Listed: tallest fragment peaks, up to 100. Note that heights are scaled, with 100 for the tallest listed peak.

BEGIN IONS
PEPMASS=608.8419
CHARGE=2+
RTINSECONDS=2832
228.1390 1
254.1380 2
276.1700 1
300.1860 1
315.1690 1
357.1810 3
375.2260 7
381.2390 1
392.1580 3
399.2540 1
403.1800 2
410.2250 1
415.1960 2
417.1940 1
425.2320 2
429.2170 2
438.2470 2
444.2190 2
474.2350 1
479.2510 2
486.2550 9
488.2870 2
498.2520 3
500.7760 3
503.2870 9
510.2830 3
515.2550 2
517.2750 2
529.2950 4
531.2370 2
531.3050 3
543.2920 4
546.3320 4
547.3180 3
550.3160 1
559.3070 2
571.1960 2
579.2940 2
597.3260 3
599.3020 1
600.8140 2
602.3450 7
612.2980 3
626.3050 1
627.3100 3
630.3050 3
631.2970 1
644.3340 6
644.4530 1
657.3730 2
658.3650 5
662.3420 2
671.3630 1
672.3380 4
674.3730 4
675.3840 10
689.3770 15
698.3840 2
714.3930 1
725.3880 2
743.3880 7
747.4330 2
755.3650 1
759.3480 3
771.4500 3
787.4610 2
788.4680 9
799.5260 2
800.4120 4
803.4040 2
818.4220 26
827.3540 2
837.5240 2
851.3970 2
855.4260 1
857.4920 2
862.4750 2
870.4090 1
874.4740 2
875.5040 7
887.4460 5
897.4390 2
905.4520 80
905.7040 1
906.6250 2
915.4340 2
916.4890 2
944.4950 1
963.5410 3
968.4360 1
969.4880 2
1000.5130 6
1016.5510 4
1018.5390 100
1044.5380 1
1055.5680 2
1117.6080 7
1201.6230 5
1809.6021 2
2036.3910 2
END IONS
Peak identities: 375.2260 = y3, 399.2540 = b4, 403.1800 = internal SESV, 417.1940 = internal LSES, 444.2190 = y8-H2O++, 486.2550 = y4-NH3, 500.7760 = y9-H2O++, 503.2870 = y4, 510.2830 = b5-H2O, 559.3070 = y10++, 597.3260 = b6-H2O, 602.3450 = y5, 671.3630 = y6-H2O, 689.3770 = y6, 714.3930 = b7, 800.4120 = y7-H2O, 818.4220 = y7, 887.4460 = y8-H2O, 905.4520 = y8, 1000.5130 = y9-H2O, 1018.5390 = y9, 1117.6080 = y10
Candidates:
1. VVLSESVQVEK | 99%
PTMs: none | Molecular formula: C53H93N13O19 | Monoisotopic mass: 1215.6711 Da | Precursor error: -1.5 ppm | Matched intensity: 60% | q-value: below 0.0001 | Taxon: Homo sapiens

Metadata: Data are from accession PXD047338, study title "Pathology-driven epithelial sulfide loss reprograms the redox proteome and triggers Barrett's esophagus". Source organism: Homo sapiens. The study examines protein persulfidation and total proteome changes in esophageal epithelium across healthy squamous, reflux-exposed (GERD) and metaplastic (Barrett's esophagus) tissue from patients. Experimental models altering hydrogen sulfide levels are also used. The digesting enzyme was trypsin. Acquired on timsTOF Pro 2.